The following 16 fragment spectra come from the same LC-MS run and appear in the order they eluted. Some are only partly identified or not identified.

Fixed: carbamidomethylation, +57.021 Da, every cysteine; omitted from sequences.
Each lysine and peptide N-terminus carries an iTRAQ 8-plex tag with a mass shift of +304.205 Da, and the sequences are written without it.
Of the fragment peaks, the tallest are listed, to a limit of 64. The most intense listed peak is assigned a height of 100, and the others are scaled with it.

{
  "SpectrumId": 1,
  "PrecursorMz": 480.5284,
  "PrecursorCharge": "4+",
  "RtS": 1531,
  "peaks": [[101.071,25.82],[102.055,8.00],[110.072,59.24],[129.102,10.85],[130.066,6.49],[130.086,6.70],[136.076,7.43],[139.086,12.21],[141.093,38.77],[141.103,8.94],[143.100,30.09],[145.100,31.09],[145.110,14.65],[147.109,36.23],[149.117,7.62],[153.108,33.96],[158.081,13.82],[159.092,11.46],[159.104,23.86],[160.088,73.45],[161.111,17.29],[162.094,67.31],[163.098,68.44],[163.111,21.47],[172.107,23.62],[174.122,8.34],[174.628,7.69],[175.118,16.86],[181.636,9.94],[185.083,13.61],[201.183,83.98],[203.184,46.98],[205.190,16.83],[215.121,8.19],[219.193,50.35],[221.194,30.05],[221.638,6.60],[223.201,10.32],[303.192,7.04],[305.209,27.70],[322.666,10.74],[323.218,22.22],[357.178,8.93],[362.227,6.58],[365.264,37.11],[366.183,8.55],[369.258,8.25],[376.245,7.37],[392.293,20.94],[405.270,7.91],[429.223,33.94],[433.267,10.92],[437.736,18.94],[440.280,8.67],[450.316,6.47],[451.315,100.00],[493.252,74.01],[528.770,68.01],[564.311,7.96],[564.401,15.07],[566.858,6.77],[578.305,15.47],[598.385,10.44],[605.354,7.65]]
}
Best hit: QATHDQAVQALK picked at isotope +1 (prob. 98%)
Formula: C69[13C]14H140N24[15N]2O25
Source protein: Beta-2-syntrophin (SNTB2, Q13425)
Protein's organism: Homo sapiens
Annotated peaks:
mz,ion
451.315,y1
493.252,b6++
528.770,b7++
110.072,H immonium
429.223,b5++
305.209,intact tag
101.071,Q immonium
578.305,b8++
564.401,y2
433.267,b1
605.354,b3

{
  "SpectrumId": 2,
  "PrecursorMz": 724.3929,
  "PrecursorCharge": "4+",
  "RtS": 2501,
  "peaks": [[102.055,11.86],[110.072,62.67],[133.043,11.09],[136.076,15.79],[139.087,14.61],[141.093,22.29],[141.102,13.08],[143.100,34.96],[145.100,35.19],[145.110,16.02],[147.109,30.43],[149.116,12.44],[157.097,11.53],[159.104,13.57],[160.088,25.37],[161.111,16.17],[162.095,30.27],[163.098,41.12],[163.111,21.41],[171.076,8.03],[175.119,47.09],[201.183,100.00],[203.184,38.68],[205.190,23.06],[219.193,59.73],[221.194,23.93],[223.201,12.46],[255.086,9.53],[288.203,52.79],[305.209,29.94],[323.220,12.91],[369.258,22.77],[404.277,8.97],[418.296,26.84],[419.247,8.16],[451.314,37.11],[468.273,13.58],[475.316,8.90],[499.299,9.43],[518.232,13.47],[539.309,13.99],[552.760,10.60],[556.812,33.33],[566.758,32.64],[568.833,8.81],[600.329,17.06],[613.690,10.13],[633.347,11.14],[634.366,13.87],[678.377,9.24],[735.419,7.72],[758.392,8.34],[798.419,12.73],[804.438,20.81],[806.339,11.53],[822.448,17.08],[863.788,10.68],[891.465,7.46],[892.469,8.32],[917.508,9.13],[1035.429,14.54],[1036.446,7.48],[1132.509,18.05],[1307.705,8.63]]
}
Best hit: KMEDSVGCLETAEEVKR picked at isotope +1 (prob. 90%)
Formula: C101[13C]21H209N32[15N]3O40S2
Source protein: Myosin-9 (MYH9, P35579)
Protein's organism: Homo sapiens
Annotated peaks:
mz,ion
175.119,y1
556.812,b4++
305.209,intact tag
369.258,b1++
600.329,b5++
798.419,y11++
102.055,E immonium
633.347,y8++
133.043,C(cam) immonium
499.299,b3++
678.377,b7++
568.833,y7++
758.392,b8++
891.465,y13++

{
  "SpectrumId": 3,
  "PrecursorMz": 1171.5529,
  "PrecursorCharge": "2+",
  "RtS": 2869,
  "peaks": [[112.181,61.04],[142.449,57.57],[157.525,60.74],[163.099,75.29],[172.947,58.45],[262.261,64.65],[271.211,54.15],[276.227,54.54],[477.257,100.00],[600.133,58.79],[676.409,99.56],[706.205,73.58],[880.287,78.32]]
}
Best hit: GDQPAASGDSDDDEPPPLPR picked at isotope +2 (prob. 60%)
Annotated peaks:
mz,ion
477.257,b2
676.409,y6

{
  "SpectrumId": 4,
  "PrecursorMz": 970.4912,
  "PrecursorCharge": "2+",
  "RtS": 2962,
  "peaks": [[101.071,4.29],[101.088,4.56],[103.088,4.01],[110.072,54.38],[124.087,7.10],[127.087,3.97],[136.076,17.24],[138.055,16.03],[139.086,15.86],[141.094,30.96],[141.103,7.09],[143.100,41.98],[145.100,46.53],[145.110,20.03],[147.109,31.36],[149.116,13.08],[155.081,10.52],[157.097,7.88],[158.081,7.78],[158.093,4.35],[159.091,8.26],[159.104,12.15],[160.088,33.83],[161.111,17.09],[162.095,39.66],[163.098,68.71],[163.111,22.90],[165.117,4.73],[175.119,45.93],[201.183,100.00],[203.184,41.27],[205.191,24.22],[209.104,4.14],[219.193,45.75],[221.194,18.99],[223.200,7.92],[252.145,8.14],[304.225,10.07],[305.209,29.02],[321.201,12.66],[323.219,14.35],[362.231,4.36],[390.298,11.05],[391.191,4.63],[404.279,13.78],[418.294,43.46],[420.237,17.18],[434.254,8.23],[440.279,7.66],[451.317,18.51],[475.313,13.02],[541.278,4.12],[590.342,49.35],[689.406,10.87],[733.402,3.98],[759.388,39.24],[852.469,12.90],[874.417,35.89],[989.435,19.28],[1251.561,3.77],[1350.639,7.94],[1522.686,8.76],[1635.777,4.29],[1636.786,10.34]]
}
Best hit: LGDVYVN(deam)DAFGTAHR (prob. 99%)
Formula: C79[13C]7H130N23[15N]O27
Annotated peaks:
mz,ion
110.072,H immonium
590.342,b3
175.119,y1
418.294,b1
759.388,y7
874.417,y8
305.209,intact tag
989.435,y9
136.076,Y immonium
475.313,b2
852.469,b5
390.298,a1
689.406,b4
1522.686,y14
1350.639,y12
158.093,y1-NH3
541.278,y5
1251.561,y11

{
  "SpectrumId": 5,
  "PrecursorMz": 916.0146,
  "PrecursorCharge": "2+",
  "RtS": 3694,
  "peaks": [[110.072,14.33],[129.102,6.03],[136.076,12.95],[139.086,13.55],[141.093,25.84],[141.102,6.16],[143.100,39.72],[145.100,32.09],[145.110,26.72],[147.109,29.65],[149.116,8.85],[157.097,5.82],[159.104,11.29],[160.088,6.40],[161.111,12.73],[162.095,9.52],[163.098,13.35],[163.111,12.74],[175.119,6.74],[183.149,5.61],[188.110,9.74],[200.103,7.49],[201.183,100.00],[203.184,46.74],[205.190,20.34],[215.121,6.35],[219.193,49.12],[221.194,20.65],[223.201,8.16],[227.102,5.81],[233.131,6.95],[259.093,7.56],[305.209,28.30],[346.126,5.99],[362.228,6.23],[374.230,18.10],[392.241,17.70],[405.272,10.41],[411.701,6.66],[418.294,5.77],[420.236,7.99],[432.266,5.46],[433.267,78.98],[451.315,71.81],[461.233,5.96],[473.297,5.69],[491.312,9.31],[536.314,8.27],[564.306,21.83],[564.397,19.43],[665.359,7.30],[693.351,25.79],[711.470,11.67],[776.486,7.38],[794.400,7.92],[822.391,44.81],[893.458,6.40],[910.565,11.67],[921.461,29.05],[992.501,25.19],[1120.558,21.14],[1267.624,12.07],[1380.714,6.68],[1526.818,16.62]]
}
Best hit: QMEQ(deam)VAQFLK (prob. 99%)
Formula: C68[13C]14H135N19[15N]2O23S
Source protein: Transgelin (TAGLN, Q01995)
Protein's organism: Homo sapiens
Annotated peaks:
mz,ion
433.267,b1
451.315,y1
822.391,b4
921.461,b5
305.209,intact tag
693.351,b3
992.501,b6
564.306,b2
1120.558,b7
564.397,y2
1267.624,b8
711.470,y3
910.565,y5
405.272,a1
536.314,a2
794.400,a4
665.359,a3
1380.714,b9

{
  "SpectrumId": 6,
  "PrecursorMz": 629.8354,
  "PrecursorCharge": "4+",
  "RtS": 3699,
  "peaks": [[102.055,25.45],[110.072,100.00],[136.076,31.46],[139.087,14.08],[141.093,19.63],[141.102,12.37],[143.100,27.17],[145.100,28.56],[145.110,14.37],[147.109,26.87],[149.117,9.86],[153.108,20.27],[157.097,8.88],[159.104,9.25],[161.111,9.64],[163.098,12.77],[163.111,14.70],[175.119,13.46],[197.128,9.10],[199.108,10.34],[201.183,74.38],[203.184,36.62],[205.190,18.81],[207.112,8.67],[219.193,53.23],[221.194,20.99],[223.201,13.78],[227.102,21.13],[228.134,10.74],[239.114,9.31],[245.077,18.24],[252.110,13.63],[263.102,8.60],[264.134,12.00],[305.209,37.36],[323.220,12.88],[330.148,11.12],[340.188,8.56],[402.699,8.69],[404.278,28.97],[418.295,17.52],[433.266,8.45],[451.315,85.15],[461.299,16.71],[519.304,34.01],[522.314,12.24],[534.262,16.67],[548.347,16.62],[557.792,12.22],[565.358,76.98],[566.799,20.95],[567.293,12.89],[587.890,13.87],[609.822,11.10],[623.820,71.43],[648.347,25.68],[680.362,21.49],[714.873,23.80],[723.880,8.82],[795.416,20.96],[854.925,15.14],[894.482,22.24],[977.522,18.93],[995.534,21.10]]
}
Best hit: VDEFVTHNLSFDEINK picked at isotope +1 (prob. 99%)
Formula: C99[13C]14H175N27[15N]2O35
Source protein: Alcohol dehydrogenase class-3 (ADH5, P11766)
Protein's organism: Homo sapiens
Annotated peaks:
mz,ion
110.072,H immonium
451.315,y1
565.358,y2
623.820,b8++
305.209,intact tag
519.304,b2
404.278,b1
648.347,b3
102.055,E immonium
714.873,b10-H2O++
894.482,b5
680.362,b9++
995.534,b6
795.416,b4
566.799,b7++
977.522,b6-H2O
245.077,internal-DE
854.925,b12++
252.110,internal-HN
557.792,b7-H2O++
228.134,internal-NL
239.114,internal-TH
723.880,b10++
263.102,internal-FD

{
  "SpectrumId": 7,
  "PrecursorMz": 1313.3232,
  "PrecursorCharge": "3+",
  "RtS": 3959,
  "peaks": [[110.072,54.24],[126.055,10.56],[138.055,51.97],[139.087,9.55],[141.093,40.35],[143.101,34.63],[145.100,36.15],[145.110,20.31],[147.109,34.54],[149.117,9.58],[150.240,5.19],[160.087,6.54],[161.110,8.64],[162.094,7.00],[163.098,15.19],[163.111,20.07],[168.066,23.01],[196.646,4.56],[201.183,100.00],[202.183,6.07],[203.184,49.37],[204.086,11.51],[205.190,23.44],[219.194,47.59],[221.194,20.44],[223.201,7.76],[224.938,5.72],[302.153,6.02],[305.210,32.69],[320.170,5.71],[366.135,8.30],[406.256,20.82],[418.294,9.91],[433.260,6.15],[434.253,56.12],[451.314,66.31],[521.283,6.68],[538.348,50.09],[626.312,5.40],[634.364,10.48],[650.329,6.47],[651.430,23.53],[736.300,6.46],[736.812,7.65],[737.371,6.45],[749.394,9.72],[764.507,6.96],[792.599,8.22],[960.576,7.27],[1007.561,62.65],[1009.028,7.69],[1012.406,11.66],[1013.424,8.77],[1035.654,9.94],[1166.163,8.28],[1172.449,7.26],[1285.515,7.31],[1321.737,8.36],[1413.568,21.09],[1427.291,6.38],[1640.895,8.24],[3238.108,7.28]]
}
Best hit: ESESCDCLQGFQLTHSLGGGTGSGMGTLLISK picked at isotope +2 (prob. 90%)
Formula: C151[13C]14H271N45[15N]2O57S3
Annotated peaks:
mz,ion
451.314,y1
434.253,b1
110.072,H immonium
538.348,y2
305.210,intact tag
651.430,y3
1413.568,b9
406.256,a1
1012.406,b6
1035.654,y7
1285.515,b8
1172.449,b7
764.507,y4
521.283,b2
650.329,b3
737.371,b4

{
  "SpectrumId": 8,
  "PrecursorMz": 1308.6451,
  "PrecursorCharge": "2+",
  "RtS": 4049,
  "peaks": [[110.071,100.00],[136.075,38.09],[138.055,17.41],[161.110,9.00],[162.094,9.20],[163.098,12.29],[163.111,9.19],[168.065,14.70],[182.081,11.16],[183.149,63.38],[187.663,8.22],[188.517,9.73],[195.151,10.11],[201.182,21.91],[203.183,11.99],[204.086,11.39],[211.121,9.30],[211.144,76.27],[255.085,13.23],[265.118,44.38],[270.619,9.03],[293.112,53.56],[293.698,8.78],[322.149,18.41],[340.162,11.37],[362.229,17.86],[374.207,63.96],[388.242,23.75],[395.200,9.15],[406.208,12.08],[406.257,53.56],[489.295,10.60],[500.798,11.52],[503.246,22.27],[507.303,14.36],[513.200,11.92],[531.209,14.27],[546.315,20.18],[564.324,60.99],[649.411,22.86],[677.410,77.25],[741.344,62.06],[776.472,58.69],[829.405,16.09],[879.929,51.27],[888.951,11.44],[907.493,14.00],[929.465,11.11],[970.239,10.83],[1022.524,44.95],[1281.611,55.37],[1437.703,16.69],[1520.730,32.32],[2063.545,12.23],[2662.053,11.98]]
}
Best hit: TTGIVMDSGDGVTHTVPIYEGY (prob. 98%)
Formula: C108[13C]7H178N27[15N]O39S
Annotated peaks:
mz,ion
110.071,H immonium
677.410,b4
211.144,internal-PI
374.207,internal-PIY
183.149,internal-PI-CO
741.344,y6
564.324,b3
776.472,b5
1281.611,b10
293.112,internal-YE
406.257,b1
879.929,b15-H2O++
1022.524,b7
265.118,internal-YE-CO
136.075,Y immonium
1520.730,b13-H2O
649.411,a4
503.246,internal-PIYE
546.315,b3-H2O
1437.703,b12
829.405,b14-H2O++
507.303,b2
531.209,y4
513.200,y4-H2O
888.951,b15++
182.081,y1
929.465,b16-H2O++
489.295,b2-H2O
395.200,internal-GVTH

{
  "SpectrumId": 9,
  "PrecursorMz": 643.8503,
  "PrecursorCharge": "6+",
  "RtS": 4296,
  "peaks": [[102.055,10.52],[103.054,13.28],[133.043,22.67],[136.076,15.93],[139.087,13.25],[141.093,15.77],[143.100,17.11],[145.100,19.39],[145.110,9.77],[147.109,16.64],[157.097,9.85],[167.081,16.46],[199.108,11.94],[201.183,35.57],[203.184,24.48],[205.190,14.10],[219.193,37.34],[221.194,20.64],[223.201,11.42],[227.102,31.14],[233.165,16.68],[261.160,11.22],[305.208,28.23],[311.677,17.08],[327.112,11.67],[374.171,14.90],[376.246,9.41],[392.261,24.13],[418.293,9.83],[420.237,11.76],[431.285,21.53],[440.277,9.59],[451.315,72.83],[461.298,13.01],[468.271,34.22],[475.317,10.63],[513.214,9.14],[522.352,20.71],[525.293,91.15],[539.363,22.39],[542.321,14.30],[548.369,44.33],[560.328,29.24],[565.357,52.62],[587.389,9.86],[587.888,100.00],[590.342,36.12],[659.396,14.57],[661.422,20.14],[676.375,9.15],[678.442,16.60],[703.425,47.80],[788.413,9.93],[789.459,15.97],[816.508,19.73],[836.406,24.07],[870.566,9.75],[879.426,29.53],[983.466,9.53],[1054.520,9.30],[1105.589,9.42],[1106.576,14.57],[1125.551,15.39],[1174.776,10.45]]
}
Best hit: YGPPCPSCPAPEFLGGPSVFLFPPKPK picked at isotope +2 (prob. 90%)
Formula: C161[13C]21H275N40[15N]3O44S2
Source protein: Immunoglobulin heavy constant gamma 4 (IGHG4, P01861)
Protein's organism: Homo sapiens
Annotated peaks:
mz,ion
587.888,y5++
525.293,b2
451.315,y1
548.369,y2
468.271,b1
879.426,b5
305.208,intact tag
392.261,y5+++
133.043,C(cam) immonium
539.363,y4++
661.422,y6++
136.076,Y immonium
374.171,internal-PEF
102.055,E immonium
1174.776,y5
440.277,a1

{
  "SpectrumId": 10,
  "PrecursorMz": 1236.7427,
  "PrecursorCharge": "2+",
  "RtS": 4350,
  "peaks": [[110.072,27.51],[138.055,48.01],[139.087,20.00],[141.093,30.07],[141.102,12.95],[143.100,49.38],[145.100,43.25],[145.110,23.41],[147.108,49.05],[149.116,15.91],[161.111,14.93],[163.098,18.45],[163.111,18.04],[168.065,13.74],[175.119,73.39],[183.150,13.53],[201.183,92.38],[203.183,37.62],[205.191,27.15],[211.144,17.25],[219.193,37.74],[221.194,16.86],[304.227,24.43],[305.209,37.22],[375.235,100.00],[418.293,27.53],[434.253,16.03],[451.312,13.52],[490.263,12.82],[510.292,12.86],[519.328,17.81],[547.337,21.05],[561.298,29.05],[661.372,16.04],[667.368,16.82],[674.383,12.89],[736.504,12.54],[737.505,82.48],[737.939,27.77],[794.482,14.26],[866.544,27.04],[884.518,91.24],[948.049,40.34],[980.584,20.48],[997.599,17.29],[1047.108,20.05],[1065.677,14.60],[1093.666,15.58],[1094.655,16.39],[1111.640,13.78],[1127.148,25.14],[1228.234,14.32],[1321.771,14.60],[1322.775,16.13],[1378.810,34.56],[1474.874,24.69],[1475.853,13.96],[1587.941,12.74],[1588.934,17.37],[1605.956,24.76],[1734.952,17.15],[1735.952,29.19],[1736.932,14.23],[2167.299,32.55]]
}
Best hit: KEGGLGPLNIPLLADVTR picked at isotope +1 (prob. 99%)
Formula: C97[13C]14H191N29[15N]2O31
Source protein: Peroxiredoxin-2 (PRDX2, P32119)
Protein's organism: Homo sapiens
Annotated peaks:
mz,ion
375.235,y3
884.518,y8
737.505,b1
175.119,y1
305.209,intact tag
1378.810,y13
1735.952,y17 iso1
561.298,y5
737.939,b9++
866.544,b2
1605.956,y16
1474.874,b9
980.584,b4
1588.934,y16-NH3
997.599,y9
1734.952,y17
1322.775,y12 iso1
1093.666,b5
1065.677,a5
1321.771,y12
794.482,b10++
1111.640,y10
674.383,y6
510.292,internal-PLLAD
490.263,y4
1587.941,b10

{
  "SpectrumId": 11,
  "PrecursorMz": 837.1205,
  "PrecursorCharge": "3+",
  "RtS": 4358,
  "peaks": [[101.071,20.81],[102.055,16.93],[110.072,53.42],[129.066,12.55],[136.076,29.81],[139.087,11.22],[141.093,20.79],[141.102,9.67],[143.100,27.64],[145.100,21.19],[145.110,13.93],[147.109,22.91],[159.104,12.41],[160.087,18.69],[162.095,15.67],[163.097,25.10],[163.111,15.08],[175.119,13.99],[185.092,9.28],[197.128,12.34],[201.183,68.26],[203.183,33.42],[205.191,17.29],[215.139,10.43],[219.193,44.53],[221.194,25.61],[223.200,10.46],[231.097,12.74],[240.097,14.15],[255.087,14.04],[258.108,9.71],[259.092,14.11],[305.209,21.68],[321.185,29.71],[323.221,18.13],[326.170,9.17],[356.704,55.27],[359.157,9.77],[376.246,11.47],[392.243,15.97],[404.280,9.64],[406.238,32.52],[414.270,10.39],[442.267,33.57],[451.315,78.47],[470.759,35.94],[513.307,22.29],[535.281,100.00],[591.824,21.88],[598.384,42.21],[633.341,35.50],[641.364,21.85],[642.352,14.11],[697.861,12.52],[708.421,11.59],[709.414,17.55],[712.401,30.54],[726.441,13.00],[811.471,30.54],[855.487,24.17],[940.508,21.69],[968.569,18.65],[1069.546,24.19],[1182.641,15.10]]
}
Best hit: HAQAVEELTEQLEQFK picked at isotope +1 (prob. 98%)
Formula: C97[13C]14H178N28[15N]2O35
Source protein: Myosin-11 (MYH11, P35749)
Protein's organism: Homo sapiens
Annotated peaks:
mz,ion
535.281,b7++
451.315,y1
356.704,b4++
110.072,H immonium
598.384,y2
470.759,b6++
633.341,b9-H2O++
442.267,b1
406.238,b5++
712.401,b4
811.471,b5
321.185,b3++
1069.546,b7
855.487,y4
513.307,b2
591.824,b8++
641.364,b3
940.508,b6
305.209,intact tag
101.071,Q immonium
968.569,y5
709.414,y3-NH3
102.055,E immonium
1182.641,b8
240.097,internal-EQ-H2O
259.092,internal-EE
642.352,b9++
726.441,y3
231.097,internal-TE
697.861,b10-H2O++
197.128,internal-LT-H2O
215.139,internal-LT
414.270,a1
359.157,internal-TEQ
258.108,internal-EQ

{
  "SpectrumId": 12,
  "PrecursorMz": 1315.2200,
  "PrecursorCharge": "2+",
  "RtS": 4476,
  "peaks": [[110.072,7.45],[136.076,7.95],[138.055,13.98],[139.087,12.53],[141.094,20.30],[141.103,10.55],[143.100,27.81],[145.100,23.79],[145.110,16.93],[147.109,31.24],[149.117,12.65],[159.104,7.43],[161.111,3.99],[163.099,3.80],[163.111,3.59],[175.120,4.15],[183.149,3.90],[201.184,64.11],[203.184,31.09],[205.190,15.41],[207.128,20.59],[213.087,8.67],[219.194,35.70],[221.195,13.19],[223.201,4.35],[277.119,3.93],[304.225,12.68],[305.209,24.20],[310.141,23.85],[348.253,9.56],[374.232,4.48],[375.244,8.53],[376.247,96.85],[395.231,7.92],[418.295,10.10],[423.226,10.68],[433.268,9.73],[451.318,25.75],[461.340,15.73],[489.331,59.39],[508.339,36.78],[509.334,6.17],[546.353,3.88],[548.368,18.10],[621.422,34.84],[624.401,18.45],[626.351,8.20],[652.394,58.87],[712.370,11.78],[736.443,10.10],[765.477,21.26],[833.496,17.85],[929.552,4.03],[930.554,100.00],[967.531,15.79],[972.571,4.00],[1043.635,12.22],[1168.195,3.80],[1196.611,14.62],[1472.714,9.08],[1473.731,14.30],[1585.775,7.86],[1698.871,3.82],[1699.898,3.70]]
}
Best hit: ALYLSDNDFEILPPDIGK picked at isotope +1 (prob. 99%)
Formula: C107[13C]14H190N26[15N]2O36
Source protein: Ras suppressor protein 1 (RSU1, Q15404)
Protein's organism: Homo sapiens
Annotated peaks:
mz,ion
930.554,y6
376.247,b1
489.331,b2
652.394,b3
508.339,y2
621.422,y3
451.318,y1
305.209,intact tag
310.141,internal-PPD
765.477,b4
624.401,a3
833.496,y5
967.531,b6
461.340,a2
1196.611,b8
1043.635,y7
736.443,y4
348.253,a1
1472.714,b10
213.087,internal-PD
136.076,Y immonium
1585.775,b11
277.119,internal-FE
1698.871,b12

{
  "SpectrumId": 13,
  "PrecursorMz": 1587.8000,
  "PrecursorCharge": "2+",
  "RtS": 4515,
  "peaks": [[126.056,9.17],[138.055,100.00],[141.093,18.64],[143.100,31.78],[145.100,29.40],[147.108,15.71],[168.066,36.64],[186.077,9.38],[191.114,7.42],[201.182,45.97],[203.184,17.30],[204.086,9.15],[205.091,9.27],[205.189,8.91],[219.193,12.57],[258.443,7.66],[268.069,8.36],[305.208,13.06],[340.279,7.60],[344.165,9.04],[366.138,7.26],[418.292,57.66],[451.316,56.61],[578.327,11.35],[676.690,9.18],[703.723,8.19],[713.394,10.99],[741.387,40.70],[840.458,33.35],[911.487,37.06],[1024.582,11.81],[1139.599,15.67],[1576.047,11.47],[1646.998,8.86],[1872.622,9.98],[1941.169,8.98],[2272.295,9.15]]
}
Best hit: LCYVALDFEQEM(ox)ATAASSSSLEK (prob. 90%)
Formula: C123[13C]14H220N32[15N]2O47S2
Annotated peaks:
mz,ion
418.292,b1
451.316,y1
741.387,b3
911.487,b5
840.458,b4
1139.599,b7
305.208,intact tag
1024.582,b6
578.327,b2
713.394,a3

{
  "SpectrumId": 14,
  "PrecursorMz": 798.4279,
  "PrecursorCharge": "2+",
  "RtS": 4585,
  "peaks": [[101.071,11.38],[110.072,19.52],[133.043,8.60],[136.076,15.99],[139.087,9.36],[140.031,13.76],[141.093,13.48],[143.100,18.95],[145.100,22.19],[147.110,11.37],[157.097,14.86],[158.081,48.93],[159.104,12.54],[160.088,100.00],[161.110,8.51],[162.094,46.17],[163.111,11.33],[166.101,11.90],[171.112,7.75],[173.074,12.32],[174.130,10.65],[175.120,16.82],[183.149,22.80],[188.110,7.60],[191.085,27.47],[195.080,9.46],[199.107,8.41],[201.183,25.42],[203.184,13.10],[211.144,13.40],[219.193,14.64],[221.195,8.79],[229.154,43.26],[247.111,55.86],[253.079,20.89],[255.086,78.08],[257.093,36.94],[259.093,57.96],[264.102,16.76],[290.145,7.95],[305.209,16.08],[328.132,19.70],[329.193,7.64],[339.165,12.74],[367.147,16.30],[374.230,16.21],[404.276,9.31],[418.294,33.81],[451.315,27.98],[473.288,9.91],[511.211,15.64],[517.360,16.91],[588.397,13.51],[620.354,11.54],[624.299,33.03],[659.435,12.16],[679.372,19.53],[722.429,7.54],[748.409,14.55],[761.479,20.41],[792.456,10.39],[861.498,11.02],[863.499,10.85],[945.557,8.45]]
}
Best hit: SVGMIAGGTGITPM (prob. 35%)
Annotated peaks:
mz,ion
247.111,y2
679.372,b4
863.499,b6
792.456,b5

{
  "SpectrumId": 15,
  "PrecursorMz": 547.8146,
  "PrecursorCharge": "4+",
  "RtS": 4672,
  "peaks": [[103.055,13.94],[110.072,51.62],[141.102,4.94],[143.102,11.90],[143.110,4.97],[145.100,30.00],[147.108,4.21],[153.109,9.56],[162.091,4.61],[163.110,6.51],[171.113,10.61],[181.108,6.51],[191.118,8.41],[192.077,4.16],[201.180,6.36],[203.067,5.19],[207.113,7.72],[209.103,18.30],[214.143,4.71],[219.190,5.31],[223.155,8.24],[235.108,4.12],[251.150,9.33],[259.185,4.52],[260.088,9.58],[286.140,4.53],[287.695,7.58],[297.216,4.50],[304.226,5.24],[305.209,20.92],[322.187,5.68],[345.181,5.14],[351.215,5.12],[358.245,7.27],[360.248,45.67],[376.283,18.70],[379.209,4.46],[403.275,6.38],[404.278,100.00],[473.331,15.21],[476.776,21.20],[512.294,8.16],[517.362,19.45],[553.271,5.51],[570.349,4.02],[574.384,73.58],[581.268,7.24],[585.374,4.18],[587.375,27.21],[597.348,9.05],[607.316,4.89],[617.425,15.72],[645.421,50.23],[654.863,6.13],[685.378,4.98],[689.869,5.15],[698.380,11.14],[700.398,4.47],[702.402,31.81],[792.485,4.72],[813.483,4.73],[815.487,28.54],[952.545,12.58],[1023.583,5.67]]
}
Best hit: unidentified

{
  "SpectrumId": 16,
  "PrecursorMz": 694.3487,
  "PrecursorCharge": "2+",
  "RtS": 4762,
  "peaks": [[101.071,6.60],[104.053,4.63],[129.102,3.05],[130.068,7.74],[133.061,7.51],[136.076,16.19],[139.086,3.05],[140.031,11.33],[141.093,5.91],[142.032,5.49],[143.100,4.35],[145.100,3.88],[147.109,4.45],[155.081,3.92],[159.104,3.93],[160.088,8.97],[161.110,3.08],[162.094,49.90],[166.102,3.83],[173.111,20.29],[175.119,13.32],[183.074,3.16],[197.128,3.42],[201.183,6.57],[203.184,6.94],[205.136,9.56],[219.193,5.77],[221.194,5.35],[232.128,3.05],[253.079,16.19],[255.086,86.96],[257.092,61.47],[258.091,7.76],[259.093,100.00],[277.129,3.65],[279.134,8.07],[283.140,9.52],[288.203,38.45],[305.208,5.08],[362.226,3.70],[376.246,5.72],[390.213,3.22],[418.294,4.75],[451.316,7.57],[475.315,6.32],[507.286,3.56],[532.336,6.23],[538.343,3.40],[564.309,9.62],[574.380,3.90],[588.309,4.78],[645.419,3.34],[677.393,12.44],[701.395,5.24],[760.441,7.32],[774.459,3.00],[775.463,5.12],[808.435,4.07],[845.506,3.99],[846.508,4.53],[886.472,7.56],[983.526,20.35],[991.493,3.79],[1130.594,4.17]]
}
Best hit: AMGIMNSFVN (prob. 80%)
Annotated peaks:
mz,ion
677.393,b4
564.309,b3
133.061,y1
376.246,b1
104.053,M immonium
808.435,b5
991.493,b7-H2O
507.286,b2
232.128,y2

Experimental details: organism=Homo sapiens. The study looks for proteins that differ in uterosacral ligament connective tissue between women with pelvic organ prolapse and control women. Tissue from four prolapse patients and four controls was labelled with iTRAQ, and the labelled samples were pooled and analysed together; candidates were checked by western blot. The sample: material: uterosacral ligament connective tissue. The proteins had been digested by trypsin. Instrument = Q Exactive.